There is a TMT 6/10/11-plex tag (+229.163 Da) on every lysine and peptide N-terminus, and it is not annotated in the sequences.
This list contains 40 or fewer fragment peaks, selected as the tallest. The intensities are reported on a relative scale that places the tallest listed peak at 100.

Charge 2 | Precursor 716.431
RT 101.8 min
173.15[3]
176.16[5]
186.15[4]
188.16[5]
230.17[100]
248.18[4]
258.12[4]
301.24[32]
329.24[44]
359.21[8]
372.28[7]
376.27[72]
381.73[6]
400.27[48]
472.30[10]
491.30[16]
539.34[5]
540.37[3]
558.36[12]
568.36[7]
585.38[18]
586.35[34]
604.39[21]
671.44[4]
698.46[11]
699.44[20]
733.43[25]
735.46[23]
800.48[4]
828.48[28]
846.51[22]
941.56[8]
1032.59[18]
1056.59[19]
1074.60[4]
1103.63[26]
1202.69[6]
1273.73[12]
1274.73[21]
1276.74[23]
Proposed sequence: VAWLELDK (99%)
Modifications: only the fixed ones
Molecular formula: C62[13C]8H112N12[15N]2O17
Calculated mass: 1430.8539 Da
Matched intensity: 76%
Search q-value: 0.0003
Protein match: Ubiquinol-cytochrome c reductase complex assembly factor 1 (Uqcc1, Q9VRZ7)
Taxon: Drosophila melanogaster
Measured neutral mass: 1430.847 Da
Marked peaks: y1 (376.27); y2 (491.30); y3 (604.39); y4 (733.43); y5 (846.51); y6 (1032.59); y7 (1103.63); b1 (329.24); b2 (400.27); b3 (586.35); b4 (699.44); b5 (828.48); b6 (941.56); b7 (1056.59); a1 (301.24); a2 (372.28); a3 (558.36); a4 (671.44); a5 (800.48); int. AW (258.12); cleaved tag (230.17)

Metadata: Sample species: Drosophila melanogaster. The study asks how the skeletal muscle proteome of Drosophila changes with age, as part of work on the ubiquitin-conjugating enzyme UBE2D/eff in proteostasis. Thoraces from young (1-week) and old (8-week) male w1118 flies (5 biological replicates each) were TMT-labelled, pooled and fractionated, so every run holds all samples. Conditions of this sample: run type: fraction series; strain: w1118; material: thorax (skeletal muscle), male; mixed conditions: age 1 week and 8 weeks; fraction: 4. The proteins had been digested by trypsin. Fragment spectra were generated by HCD and measured on Orbitrap Fusion.